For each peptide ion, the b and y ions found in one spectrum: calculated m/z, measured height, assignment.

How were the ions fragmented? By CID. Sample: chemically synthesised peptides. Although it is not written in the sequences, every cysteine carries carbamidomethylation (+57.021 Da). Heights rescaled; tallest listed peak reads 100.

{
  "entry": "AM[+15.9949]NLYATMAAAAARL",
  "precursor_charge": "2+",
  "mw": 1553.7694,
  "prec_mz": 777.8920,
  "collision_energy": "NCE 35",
  "ions": [[219.0798, 1, "b2"], [288.2030, 7, "y2"], [322.1979, 1, "y7++"], [333.1227, 7, "b3"], [359.2401, 12, "y3"], [430.2773, 29, "y4"], [438.2420, 1, "y9++"], [446.2068, 18, "b4"], [501.3144, 30, "y5"], [555.2922, 2, "y11++"], [572.3515, 28, "y6"], [609.2701, 17, "b5"], [643.3886, 34, "y7"], [668.8557, 7, "y13++"], [680.3073, 12, "b6"], [712.3447, 100, "b14++"], [742.3734, 7, "y14++"], [774.4291, 1, "y8"], [781.3549, 1, "b7"], [875.4767, 34, "y9"], [912.3954, 10, "b8"], [946.5139, 52, "y10"], [983.4325, 9, "b9"], [1054.4696, 15, "b10"], [1109.5771, 60, "y11"], [1125.5067, 20, "b11"], [1196.5438, 13, "b12"], [1222.6613, 6, "y12"], [1267.5809, 9, "b13"], [1336.7042, 14, "y13"], [1423.6820, 1, "b14"]]
}

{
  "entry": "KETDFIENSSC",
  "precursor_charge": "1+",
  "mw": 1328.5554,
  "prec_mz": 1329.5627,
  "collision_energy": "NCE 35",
  "ions": [[467.1555, 3, "y4"], [474.2195, 13, "b4"], [596.1981, 8, "y5"], [621.2878, 17, "b5"], [709.2821, 7, "y6"], [734.3719, 75, "b6"], [856.3505, 40, "y7"], [863.4146, 100, "b7"], [971.3775, 3, "y8"], [977.4575, 61, "b8"], [1064.4895, 73, "b9"], [1072.4252, 9, "y9"], [1151.5215, 90, "b10"], [1201.4678, 6, "y10"]]
}

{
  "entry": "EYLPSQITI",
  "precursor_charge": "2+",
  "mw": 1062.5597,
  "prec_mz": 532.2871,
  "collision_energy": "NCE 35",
  "ions": [[233.1496, 6, "y2"], [293.1132, 2, "b2"], [346.2336, 4, "y3"], [406.1973, 9, "b3"], [474.2922, 2, "y4"], [503.2500, 2, "b4"], [561.3243, 1, "y5"], [590.2820, 1, "b5"], [658.3770, 18, "y6"], [718.3406, 3, "b6"], [771.4611, 1, "y7"], [831.4247, 8, "b7"], [932.4724, 100, "b8"], [934.5244, 17, "y8"]]
}

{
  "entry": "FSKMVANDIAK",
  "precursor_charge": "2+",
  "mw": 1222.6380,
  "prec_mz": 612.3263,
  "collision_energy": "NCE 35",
  "ions": [[218.1499, 11, "y2"], [235.1077, 3, "b2"], [316.1741, 3, "y6++"], [331.2340, 35, "y3"], [363.2027, 37, "b3"], [431.2286, 6, "y8++"], [446.2609, 12, "y4"], [447.2129, 10, "b8++"], [494.2432, 69, "b4"], [495.2761, 77, "y9++"], [503.7549, 12, "b9++"], [538.7921, 8, "y10++"], [539.2735, 58, "b10++"], [560.3038, 32, "y5"], [593.3116, 43, "b5"], [631.3409, 100, "y6"], [664.3487, 13, "b6"], [730.4094, 95, "y7"], [778.3916, 7, "b7"], [861.4499, 96, "y8"], [893.4186, 15, "b8"], [989.5448, 10, "y9"], [1006.5026, 7, "b9"], [1076.5769, 1, "y10"], [1077.5398, 9, "b10"]]
}

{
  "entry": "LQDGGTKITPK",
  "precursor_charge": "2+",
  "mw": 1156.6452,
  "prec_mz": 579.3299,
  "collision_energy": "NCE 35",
  "ions": [[242.1499, 23, "b2"], [244.1656, 27, "y2"], [344.2236, 1, "y6++"], [345.2133, 18, "y3"], [357.1768, 15, "b3"], [372.7343, 1, "y7++"], [401.2451, 5, "y8++"], [414.1983, 3, "b4"], [458.7585, 29, "y9++"], [471.2198, 1, "b5"], [506.2771, 3, "b10++"], [522.7878, 22, "y10++"], [572.2675, 7, "b6"], [586.3923, 3, "y5"], [687.4399, 4, "y6"], [700.3624, 4, "b7"], [744.4614, 6, "y7"], [801.4828, 40, "y8"], [813.4465, 18, "b8"], [914.4942, 45, "b9"], [916.5098, 100, "y9"], [1011.5469, 1, "b10"], [1044.5684, 1, "y10"]]
}

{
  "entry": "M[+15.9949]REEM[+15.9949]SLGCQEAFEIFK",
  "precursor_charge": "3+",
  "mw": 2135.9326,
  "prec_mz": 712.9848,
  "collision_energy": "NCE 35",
  "ions": [[204.1363, 1, "y3++"], [217.0968, 1, "b3++"], [294.1812, 19, "y2"], [304.1438, 2, "b2"], [342.1918, 1, "y5++"], [355.1358, 6, "b5++"], [398.6518, 7, "b6++"], [407.2653, 15, "y3"], [433.1864, 4, "b3"], [442.2316, 4, "y7++"], [455.1939, 18, "b7++"], [483.7046, 15, "b8++"], [506.2609, 9, "y8++"], [536.3079, 29, "y4"], [562.2290, 9, "b4"], [563.7199, 15, "b9++"], [586.2762, 27, "y9++"], [614.7870, 35, "y10++"], [627.7492, 48, "b10++"], [671.3290, 9, "y11++"], [683.3763, 51, "y5"], [692.2705, 100, "b11++"], [727.7891, 27, "b12++"], [754.4134, 49, "y6"], [788.3627, 6, "y13++"], [796.2964, 17, "b6"], [801.3233, 33, "b13++"], [865.8445, 47, "b14++"], [883.4560, 44, "y7"], [909.3805, 46, "b7"], [917.4053, 4, "y15++"], [922.3866, 65, "b15++"], [966.4019, 20, "b8"], [995.9208, 45, "b16++"], [1011.5146, 28, "y8"], [1126.4326, 9, "b9"], [1171.5452, 10, "y9"], [1228.5667, 37, "y10"], [1254.4912, 1, "b10"], [1383.5337, 1, "b11"], [1428.6827, 1, "y12"], [1454.5709, 1, "b12"]]
}

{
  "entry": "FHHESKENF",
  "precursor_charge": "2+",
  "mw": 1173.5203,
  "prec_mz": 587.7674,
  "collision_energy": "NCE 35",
  "ions": [[166.0863, 1, "y1"], [269.1370, 1, "y4++"], [280.1292, 3, "y2"], [285.1346, 79, "b2"], [319.6377, 1, "b5++"], [383.6852, 1, "b6++"], [409.1718, 1, "y3"], [422.1935, 11, "b3"], [445.7038, 14, "y7++"], [448.2065, 1, "b7++"], [505.2279, 22, "b8++"], [514.2332, 17, "y8++"], [537.2667, 2, "y4"], [551.2361, 8, "b4"], [624.2988, 12, "y5"], [638.2681, 2, "b5"], [753.3414, 13, "y6"], [766.3631, 3, "b6"], [890.4003, 100, "y7"], [895.4057, 4, "b7"], [1009.4486, 1, "b8"]]
}

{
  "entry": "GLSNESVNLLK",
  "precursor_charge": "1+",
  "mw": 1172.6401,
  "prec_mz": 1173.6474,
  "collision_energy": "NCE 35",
  "ions": [[372.1878, 2, "b4"], [373.2809, 5, "y3"], [487.3239, 90, "y4"], [501.2303, 25, "b5"], [586.3923, 29, "y5"], [588.2624, 10, "b6"], [673.4243, 92, "y6"], [687.3308, 14, "b7"], [801.3737, 17, "b8"], [802.4669, 19, "y7"], [914.4578, 100, "b9"], [916.5098, 30, "y8"], [1003.5419, 65, "y9"], [1027.5419, 85, "b10"], [1116.6259, 3, "y10"]]
}

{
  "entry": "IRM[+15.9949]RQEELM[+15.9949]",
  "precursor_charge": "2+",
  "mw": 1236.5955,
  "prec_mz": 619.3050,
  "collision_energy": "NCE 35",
  "ions": [[270.1924, 4, "b2"], [279.1373, 9, "y2"], [351.1974, 12, "b5++"], [408.1799, 4, "y3"], [411.1947, 1, "y6++"], [415.7187, 50, "b6++"], [417.2278, 7, "b3"], [480.2400, 100, "b7++"], [536.7820, 77, "b8++"], [537.2225, 28, "y4"], [562.7630, 7, "y8++"], [573.3290, 37, "b4"], [665.2811, 7, "y5"], [701.3875, 5, "b5"], [821.3822, 8, "y6"], [830.4301, 8, "b6"], [959.4727, 1, "b7"], [968.4176, 4, "y7"], [1072.5568, 8, "b8"]]
}

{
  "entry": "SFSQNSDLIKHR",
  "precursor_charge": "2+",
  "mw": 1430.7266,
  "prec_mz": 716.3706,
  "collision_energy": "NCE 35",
  "ions": [[235.1077, 5, "b2"], [312.1779, 37, "y2"], [322.1397, 4, "b3"], [391.2376, 1, "y6++"], [434.7536, 1, "y7++"], [440.2728, 55, "y3"], [450.1983, 2, "b4"], [491.7751, 3, "y8++"], [553.3569, 24, "y4"], [555.8044, 8, "y9++"], [564.2413, 5, "b5"], [599.3204, 100, "y10++"], [629.3148, 4, "b11++"], [651.2733, 11, "b6"], [666.4410, 48, "y5"], [672.8546, 10, "y11++"], [766.3002, 10, "b7"], [781.4679, 18, "y6"], [868.4999, 31, "y7"], [879.3843, 7, "b8"], [982.5428, 37, "y8"], [992.4683, 13, "b9"], [1110.6014, 7, "y9"], [1120.5634, 5, "b10"], [1197.6334, 13, "y10"], [1257.6222, 2, "b11"]]
}

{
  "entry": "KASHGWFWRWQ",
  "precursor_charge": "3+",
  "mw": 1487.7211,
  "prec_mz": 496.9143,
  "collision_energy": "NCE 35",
  "ions": [[147.0764, 18, "y1"], [200.1394, 4, "b2"], [212.6188, 2, "b4++"], [241.1295, 6, "b5++"], [245.1321, 3, "y3++"], [287.1714, 2, "b3"], [333.1557, 12, "y2"], [334.1692, 40, "b6++"], [338.1717, 10, "y4++"], [407.7034, 43, "b7++"], [411.7059, 33, "y5++"], [424.2303, 22, "b4"], [481.2518, 45, "b5"], [489.2568, 30, "y3"], [500.7430, 1, "b8++"], [533.2563, 8, "y7++"], [578.7936, 10, "b9++"], [601.7858, 18, "y8++"], [645.3018, 18, "y9++"], [667.3311, 14, "b6"], [671.8333, 91, "b10++"], [675.3362, 100, "y4"], [680.8203, 47, "y10++"], [814.3995, 5, "b7"], [822.4045, 73, "y5"], [1000.4788, 1, "b8"], [1008.4839, 3, "y6"], [1065.5054, 3, "y7"], [1202.5642, 1, "y8"]]
}

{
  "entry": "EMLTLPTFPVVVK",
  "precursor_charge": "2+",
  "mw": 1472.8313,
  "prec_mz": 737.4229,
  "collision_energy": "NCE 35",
  "ions": [[246.1812, 1, "y2"], [261.0904, 2, "b2"], [345.2496, 1, "y3"], [374.1744, 3, "b3"], [395.2471, 1, "y7++"], [443.7735, 2, "y8++"], [444.3181, 2, "y4"], [475.2221, 5, "b4"], [500.3155, 1, "y9++"], [541.3708, 4, "y5"], [588.3062, 21, "b5"], [607.3813, 3, "y11++"], [672.9016, 1, "y12++"], [685.3589, 1, "b6"], [688.4392, 1, "y6"], [786.4066, 1, "b7"], [789.4869, 1, "y7"], [886.5397, 100, "y8"], [933.4750, 1, "b8"], [999.6237, 11, "y9"], [1030.5278, 1, "b9"], [1100.6714, 10, "y10"], [1129.5962, 1, "b10"], [1213.7555, 2, "y11"], [1228.6646, 1, "b11"], [1327.7330, 1, "b12"], [1344.7959, 1, "y12"]]
}

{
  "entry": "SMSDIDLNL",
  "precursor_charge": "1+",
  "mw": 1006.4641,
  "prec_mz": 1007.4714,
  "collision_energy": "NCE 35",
  "ions": [[306.1118, 1, "b3"], [359.2289, 1, "y3"], [421.1388, 5, "b4"], [474.2558, 5, "y4"], [534.2228, 21, "b5"], [587.3399, 4, "y5"], [649.2498, 40, "b6"], [702.3668, 4, "y6"], [762.3339, 100, "b7"], [789.3989, 12, "y7"], [876.3768, 84, "b8"], [920.4393, 1, "y8"]]
}